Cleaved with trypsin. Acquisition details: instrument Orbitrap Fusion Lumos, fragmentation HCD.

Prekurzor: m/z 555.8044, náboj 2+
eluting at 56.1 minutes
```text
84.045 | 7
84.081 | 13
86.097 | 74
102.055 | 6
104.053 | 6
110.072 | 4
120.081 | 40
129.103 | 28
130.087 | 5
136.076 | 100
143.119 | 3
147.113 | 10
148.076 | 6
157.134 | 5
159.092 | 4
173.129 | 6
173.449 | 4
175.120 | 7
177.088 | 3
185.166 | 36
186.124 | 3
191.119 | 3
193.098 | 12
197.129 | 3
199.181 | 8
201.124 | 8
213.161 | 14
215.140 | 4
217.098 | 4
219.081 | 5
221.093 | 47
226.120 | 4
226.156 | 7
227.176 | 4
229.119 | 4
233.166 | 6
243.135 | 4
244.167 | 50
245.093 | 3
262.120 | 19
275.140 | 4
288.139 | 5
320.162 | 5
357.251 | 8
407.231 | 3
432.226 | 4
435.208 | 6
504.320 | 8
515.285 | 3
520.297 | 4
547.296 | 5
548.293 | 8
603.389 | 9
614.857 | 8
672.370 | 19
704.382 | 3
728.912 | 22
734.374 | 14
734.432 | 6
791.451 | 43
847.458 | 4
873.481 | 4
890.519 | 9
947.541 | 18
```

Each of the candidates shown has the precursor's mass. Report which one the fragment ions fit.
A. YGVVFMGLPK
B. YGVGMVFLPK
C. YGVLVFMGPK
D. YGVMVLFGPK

Candidate B. Matches (b and y ions) = 8 for A, 11 for B, 8 for C and 7 for D.

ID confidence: 0.99
Peak labels: {"immonium K-NH3": 84.081, "immonium L/I": 86.097, "immonium M": 104.053, "immonium F": 120.081, "y1-H2O": 129.103, "y1-NH3": 130.087, "immonium Y": 136.076, "y1": 147.113, "a2": 193.098, "b2": 221.093, "y2-H2O": 226.156, "y2": 244.167, "VGM internal": 288.139, "b3": 320.162, "y3": 357.251, "GMVF internal": 435.208, "y4": 504.320, "precursor-NH3 2+": 547.296, "y5": 603.389, "y6": 734.432, "y7": 791.451, "y8": 890.519, "y9": 947.541}